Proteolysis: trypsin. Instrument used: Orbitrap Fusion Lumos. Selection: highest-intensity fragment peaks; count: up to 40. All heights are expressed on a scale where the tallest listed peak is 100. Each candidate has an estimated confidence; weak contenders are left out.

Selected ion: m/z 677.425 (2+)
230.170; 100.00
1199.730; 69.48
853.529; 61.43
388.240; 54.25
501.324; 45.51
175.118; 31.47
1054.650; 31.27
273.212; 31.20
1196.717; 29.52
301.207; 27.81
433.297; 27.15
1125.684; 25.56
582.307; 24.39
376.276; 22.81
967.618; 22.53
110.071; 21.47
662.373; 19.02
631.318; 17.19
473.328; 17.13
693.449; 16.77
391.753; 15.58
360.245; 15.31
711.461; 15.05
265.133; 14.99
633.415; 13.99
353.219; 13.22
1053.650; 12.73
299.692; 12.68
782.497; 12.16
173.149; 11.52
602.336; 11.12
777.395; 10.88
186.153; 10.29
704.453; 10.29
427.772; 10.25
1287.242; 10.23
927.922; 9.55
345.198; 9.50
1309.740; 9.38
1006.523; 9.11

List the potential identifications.
[+229.1629]-ASLPLAALNVR
Est. probability: 99%

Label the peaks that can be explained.
175.118 y1+ | 1053.650 y10+ | 301.207 b1+ | 388.240 b2+ | 501.324 b3+ | 711.461 b5+ | 782.497 b6+ | 853.529 b7+ | 693.449 b5-H2O+ | 273.212 a1+ | 360.245 a2+ | 473.328 a3+ | 353.219 int(PLAA) | 230.170 cleaved tag